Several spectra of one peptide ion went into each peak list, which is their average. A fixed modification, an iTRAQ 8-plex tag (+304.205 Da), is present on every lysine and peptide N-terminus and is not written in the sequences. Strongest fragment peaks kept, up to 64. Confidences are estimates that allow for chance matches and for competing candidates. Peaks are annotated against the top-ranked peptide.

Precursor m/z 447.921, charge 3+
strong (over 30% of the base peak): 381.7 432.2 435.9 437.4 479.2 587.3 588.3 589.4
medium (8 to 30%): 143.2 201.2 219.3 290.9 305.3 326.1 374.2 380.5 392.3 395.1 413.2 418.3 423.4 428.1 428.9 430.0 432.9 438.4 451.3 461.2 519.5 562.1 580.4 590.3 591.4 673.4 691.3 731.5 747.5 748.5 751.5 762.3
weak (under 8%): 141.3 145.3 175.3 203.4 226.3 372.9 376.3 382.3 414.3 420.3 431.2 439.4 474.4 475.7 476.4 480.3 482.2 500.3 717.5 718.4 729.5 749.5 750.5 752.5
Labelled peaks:
  451.3 y1
  226.3 y1(2+)
  580.4 y2
  290.9 y2(2+)
  432.2 y5(2+)
  475.7 y6(2+)
  392.3 b1
  479.2 b2
  691.3 b4
  762.3 b5
  381.7 b5(2+)
  461.2 b2-18
  437.4 b6-18(2+)
  480.3 b2 13C
ID: SSPDAEK
Conf.: high, 95%
Modifications: only the fixed ones
Molecular formula: C43[13C]14H96N14[15N]2O20
Monoisotopic mass: 1340.7397 Da
Source protein: Oxygen-evolving enhancer protein 3-2, chloroplastic (PSBQ2, Q41932)
Order not shown by the fragments: P3-D4

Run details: Sample from Arabidopsis thaliana. Fragmentation type: CID. Fragment m/z values are accurate only to about 0.5.